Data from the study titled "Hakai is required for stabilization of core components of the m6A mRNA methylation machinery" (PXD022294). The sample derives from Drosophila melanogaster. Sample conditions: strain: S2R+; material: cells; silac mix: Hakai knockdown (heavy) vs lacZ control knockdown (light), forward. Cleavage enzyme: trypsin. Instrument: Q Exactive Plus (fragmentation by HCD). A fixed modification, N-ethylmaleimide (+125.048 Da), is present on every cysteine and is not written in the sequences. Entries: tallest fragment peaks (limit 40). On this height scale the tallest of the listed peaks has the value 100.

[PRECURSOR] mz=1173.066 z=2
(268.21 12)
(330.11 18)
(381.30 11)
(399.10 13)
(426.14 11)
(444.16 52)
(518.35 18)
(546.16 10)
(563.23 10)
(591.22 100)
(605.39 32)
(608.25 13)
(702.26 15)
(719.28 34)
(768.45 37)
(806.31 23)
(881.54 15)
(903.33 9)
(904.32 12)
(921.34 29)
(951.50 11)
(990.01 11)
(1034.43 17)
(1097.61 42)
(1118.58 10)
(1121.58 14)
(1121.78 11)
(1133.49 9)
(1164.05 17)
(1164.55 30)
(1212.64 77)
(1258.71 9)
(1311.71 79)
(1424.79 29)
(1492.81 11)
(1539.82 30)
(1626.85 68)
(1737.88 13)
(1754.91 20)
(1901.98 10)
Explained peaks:
y2 268.21
b2 330.11
y3 381.30
b3-H2O 426.14
b3 444.16
y4 518.35
a4 563.23
b4 591.22
y5 605.39
b5-NH3 702.26
b5 719.28
y6 768.45
b6 806.31
y7 881.54
b7-H2O 903.33
b7-NH3 904.32
b7 921.34
y16++ 951.50
b8 1034.43
y9 1097.61
b9 1133.49
prec-H2O++ 1164.05
prec-NH3++ 1164.55
y10 1212.64
y11 1311.71
y12 1424.79
y13 1539.82
y14 1626.85
y15-NH3 1737.88
y15 1754.91
y16 1901.98
Rank 1: CTNFQSDIVDSEIYSHLLK[Label:13C(6)15N(2)] 0.99
Molecular formula: C97[13C]6H157N23[15N]2O35S
Bond coverage: 15 of 18
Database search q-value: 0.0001
Stretches of unproven order: C1-T2, S11-E12, L18-K19